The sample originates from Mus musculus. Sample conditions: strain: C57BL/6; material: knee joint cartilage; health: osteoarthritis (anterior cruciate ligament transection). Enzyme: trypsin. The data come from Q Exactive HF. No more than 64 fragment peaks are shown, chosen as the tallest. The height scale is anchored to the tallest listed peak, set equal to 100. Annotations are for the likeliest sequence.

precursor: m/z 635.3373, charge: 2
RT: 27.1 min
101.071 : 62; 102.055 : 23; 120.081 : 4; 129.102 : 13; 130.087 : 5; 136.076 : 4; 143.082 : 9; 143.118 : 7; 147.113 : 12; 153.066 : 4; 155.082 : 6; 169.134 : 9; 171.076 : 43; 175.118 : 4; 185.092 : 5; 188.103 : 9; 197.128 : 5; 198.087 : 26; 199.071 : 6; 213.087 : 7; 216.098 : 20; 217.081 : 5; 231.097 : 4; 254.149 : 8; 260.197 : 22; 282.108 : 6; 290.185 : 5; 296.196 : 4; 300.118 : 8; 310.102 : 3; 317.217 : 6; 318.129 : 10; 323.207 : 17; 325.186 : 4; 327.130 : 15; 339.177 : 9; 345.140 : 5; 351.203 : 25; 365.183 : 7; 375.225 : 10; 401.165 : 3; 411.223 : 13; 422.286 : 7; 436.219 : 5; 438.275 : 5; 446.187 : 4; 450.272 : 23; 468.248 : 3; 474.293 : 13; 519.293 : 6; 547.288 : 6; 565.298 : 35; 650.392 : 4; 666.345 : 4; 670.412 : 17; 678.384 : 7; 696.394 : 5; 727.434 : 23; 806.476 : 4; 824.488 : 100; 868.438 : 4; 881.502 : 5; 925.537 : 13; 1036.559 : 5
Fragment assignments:
101.071 a1
102.055 imm E
129.102 y1-H2O
130.087 y1-NH3
147.113 y1
155.082 int PG
169.134 int PV-CO
188.103 a2
197.128 int PV
198.087 b2-H2O
199.071 int SE-H2O
213.087 int ET-H2O
216.098 b2
217.081 int SE
231.097 int ET
254.149 int GPV
260.197 y2
296.196 int PVV
300.118 int SET-H2O
318.129 int SET
327.130 b3-H2O
345.140 b3
351.203 int PGPV
375.225 y3
411.223 int PVVD
446.187 b4
450.272 int PGPVV
474.293 y4
565.298 int PGPVVD
670.412 y6
727.434 y7
806.476 y8-H2O
824.488 y8
925.537 y9
1036.559 y10-H2O
Assignment: (cam)-ASETPGPVVDLK - 0.70
Observed mass: 1268.660 Da